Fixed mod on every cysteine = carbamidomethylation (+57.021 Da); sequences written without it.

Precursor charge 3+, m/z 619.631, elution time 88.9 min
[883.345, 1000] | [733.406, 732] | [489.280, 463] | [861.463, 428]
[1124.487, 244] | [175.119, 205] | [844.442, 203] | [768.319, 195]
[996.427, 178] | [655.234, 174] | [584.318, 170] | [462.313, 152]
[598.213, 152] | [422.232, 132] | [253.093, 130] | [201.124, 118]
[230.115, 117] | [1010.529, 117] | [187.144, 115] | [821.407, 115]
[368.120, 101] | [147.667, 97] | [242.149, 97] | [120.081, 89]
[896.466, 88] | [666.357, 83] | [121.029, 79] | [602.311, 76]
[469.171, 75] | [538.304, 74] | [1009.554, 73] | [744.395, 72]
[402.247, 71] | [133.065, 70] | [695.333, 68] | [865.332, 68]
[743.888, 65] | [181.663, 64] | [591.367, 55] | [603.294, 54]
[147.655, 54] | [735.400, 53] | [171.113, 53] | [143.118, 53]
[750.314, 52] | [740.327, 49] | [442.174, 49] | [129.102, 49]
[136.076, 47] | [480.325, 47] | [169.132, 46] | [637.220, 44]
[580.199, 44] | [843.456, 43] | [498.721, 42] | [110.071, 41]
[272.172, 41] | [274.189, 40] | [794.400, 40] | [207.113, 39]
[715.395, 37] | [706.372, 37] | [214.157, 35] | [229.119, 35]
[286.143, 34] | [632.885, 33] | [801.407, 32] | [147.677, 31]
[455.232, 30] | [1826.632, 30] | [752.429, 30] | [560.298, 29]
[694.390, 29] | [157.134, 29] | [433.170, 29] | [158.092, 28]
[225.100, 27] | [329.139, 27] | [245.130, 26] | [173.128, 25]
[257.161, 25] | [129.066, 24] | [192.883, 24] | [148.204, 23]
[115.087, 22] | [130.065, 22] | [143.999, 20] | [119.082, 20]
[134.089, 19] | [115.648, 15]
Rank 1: DHDTEGLDIQIMSQVR
Confidence in the match: 99%
Chemical formula: C76H125N23O29S
Calculated monoisotopic mass: 1855.8734 Da
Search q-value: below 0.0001
Source protein: Isocitrate dehydrogenase [NADP] 2 (icd-2, O53611)
Protein positions: 511-526
Protein's organism: Mycobacterium tuberculosis
Neutral mass: 1855.871 Da
Order not fixed by the main ion series: D1-H2, I11-M12
Labelled peaks: 110.071 is immonium H, 143.118 is internal GL-CO, 158.092 is y1-NH3, 171.113 is internal GL, 175.119 is y1, 201.124 is internal LD-CO, 214.157 is internal IQ-CO, 225.100 is a2, 229.119 is internal LD, 242.149 is internal IQ, 253.093 is b2, 257.161 is y2-NH3, 274.189 is y2, 286.143 is internal GLD, 368.120 is b3, 402.247 is y3, 422.232 is y7-H2O++, 433.170 is b8-H2O++, 442.174 is b8++, 469.171 is b4, 489.280 is y4, 498.721 is b9++, 580.199 is b5-H2O, 598.213 is b5, 602.311 is y5-H2O, 603.294 is y5-NH3, 637.220 is b6-H2O, 655.234 is b6, 715.395 is y6-H2O, 733.406 is y6, 740.327 is a7, 750.314 is b7-H2O, 768.319 is b7, 794.400 is y14-NH3++, 843.456 is y7-H2O, 844.442 is y7-NH3, 861.463 is y7, 865.332 is b8-H2O, 883.345 is b8, 996.427 is b9, 1124.487 is b10

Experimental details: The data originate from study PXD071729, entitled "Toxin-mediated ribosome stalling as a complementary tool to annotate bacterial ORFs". Sample species: Mycobacterium tuberculosis H37Rv. Proteolysis: trypsin. The instrument was Orbitrap Eclipse.